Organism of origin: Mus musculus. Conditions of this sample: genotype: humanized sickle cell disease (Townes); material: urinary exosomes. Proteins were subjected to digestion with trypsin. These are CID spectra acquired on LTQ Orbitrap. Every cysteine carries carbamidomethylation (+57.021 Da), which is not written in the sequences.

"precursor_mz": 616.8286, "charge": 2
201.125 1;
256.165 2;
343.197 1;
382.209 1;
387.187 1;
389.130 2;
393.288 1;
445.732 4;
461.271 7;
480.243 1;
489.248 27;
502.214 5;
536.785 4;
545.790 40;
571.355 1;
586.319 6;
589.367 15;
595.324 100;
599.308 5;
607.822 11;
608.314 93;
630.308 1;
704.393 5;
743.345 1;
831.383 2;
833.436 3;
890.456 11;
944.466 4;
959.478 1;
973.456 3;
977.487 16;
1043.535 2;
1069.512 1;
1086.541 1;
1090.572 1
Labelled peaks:
201.125	int. LS
256.165	b2
343.197	b3
382.209	b4-H2O
387.187	int. LSGE
389.130	int. SGED
445.732	y8++
461.271	y4
480.243	y9-H2O++
489.248	y9++
536.785	y10-H2O++
545.790	y10++
571.355	y5-H2O
589.367	y5
607.822	p-H2O++
608.314	p-NH3++
704.393	y6
833.436	y7
890.456	y8
959.478	y9-H2O
973.456	b9
977.487	y9
1069.512	b10-NH3
1086.541	b10
1090.572	y10
What it could be:
1) [Carbamyl]-VLSGEDKSNIK (0.90)
PTMs: carbamylation on the N-terminus
Formula: C51H89N15O20
Mass error: +1.5 ppm
Bonds covered: 9 of 10
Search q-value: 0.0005